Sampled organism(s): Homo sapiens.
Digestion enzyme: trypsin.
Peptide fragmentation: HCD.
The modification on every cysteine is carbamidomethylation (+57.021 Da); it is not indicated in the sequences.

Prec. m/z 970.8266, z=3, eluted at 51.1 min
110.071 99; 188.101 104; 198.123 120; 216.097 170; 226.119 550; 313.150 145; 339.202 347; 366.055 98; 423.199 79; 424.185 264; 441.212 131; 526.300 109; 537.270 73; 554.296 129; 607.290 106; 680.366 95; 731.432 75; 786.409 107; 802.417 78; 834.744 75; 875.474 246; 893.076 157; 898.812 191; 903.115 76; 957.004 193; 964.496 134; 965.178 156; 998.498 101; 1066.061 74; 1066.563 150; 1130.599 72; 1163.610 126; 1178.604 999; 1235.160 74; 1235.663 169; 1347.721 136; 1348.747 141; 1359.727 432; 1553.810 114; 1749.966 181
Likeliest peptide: QSPQLPQAFYPVGHPVDVSFGDLLAAR selected as M+1 (prob. 0.80); QSPQLPQ[+0.9840]AFYPVGHPVDVSFGDLLAAR (prob. 0.10)
Precursor neutral mass: 2909.458 Da (M+1 peak)
Fragment assignments under the best match:
y11 1163.610
y13 1359.727
y13 2+ 680.366
y15 1553.810
y17 2+ 875.474
y18 2+ 957.004
y20 2+ 1066.061
y22 2+ 1178.604
y23 2+ 1235.160
y25 2+ 1347.721
y25 3+ 898.812
b2 216.097
b3 313.150
b4 441.212
b5 554.296
b4-H2O 423.199
b4-NH3 424.185
b5-NH3 537.270
a2 188.101
a5 526.300
precursor-H2O 3+ 964.496
int(PQ-CO) 198.123
int(PQ) 226.119
int(PQL) 339.202
int(PQAFY) 607.290
immonium H 110.071
y20 2+ iso1 1066.563
y23 2+ iso1 1235.663